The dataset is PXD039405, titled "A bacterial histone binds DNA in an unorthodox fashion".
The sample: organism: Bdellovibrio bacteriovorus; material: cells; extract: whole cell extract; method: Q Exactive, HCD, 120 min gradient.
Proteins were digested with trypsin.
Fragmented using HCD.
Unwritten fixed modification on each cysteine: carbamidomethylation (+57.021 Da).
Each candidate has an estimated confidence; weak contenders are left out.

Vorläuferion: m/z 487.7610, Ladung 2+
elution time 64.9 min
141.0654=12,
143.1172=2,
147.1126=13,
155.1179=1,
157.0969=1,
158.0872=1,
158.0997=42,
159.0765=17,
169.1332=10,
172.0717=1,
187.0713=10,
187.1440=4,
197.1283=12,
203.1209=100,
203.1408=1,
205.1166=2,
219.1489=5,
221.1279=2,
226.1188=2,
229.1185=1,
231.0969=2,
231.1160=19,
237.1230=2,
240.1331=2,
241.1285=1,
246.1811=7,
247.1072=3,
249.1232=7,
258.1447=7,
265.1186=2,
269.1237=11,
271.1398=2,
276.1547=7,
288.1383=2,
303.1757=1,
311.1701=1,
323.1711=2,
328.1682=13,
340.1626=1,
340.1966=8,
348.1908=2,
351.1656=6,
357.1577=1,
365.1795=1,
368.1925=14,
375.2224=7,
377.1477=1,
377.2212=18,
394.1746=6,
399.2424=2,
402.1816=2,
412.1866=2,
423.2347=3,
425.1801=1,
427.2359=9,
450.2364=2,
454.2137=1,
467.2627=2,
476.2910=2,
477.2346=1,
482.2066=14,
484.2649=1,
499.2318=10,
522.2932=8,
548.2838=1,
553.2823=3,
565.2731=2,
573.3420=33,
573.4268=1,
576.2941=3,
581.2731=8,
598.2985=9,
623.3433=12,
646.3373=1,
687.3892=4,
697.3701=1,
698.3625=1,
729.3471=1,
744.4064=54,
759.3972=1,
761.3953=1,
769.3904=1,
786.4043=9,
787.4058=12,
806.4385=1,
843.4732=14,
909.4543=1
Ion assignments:
y(1)	147.1126
y(2)	246.1811
y(3)	377.2212
y(4)	476.2910
y(5)	573.3420
y(6)	687.3892
y(7)	744.4064
y(8)	843.4732
b(2)	231.1160
b(3)	288.1383
b(4)	402.1816
b(5)	499.2318
b(6)	598.2985
b(7)	729.3471
b(5)-NH3	482.2066
b(6)-NH3	581.2731
a(2)	203.1209
internal VG	157.0969
internal PV-CO	169.1332
internal GN	172.0717
internal PV	197.1283
internal GNP	269.1237
internal VGN	271.1398
internal NPV	311.1701
internal PVM	328.1682
internal VGNP	368.1925
internal PVMV	427.2359
Candidate: MVGNPVMVK (prob. 99%)
Species: Bdellovibrio bacteriovorus; Neutral mass: 973.507 Da; Order taken from the database: none
Likely co-fragmented peptide: GEYTFVEK/2 at m/z 486.74, with b(2) 187.0713, y(2) 276.1547, y(3) 375.2224, y(4) 522.2932, y(5) 623.3433, y(6) 786.4043